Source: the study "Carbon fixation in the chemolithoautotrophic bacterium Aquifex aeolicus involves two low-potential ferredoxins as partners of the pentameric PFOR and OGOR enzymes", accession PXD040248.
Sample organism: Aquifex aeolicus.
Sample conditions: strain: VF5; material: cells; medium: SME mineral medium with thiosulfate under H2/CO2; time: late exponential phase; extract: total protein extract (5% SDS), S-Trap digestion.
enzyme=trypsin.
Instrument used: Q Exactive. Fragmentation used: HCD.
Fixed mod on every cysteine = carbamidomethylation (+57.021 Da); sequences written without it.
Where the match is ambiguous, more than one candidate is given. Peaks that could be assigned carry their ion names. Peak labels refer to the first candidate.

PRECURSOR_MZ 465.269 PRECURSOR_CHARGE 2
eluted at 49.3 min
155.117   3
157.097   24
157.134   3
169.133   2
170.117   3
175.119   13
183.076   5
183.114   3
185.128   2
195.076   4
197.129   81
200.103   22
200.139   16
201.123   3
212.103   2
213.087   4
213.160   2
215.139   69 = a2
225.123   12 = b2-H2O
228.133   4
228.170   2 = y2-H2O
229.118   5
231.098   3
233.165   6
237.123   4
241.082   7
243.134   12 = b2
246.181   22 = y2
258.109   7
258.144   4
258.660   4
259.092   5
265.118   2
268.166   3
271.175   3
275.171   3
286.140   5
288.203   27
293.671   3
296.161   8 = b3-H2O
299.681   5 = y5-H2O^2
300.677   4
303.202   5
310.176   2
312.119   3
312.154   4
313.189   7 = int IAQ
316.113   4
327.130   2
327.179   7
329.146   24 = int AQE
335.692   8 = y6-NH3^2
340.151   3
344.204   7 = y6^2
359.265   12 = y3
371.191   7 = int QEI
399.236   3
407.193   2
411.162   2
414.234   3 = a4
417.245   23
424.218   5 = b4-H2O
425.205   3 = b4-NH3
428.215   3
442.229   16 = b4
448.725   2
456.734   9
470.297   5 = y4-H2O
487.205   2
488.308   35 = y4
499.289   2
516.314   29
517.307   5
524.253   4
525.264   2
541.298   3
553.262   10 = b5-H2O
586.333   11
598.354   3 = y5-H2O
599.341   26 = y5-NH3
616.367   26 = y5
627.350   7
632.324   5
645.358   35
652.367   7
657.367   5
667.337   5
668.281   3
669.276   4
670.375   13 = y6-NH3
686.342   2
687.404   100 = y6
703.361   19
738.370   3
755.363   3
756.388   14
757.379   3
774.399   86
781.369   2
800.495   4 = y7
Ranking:
1. EIAQEIVK (prob. 0.99)
Intensity explained: 41%
Bond coverage: 6 of 7
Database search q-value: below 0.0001
From protein: ATP synthase subunit b (atpF, O67525)
Taxon: Aquifex aeolicus
Observed mass: 928.523 Da
Likely also present: GVEEVEIR (2+), giving 157.097 [b2], 175.119 [y1], 286.140 [b3], 288.203 [y2], 417.245 [y3], 516.314 [y4], 645.358 [y5], 774.399 [y6]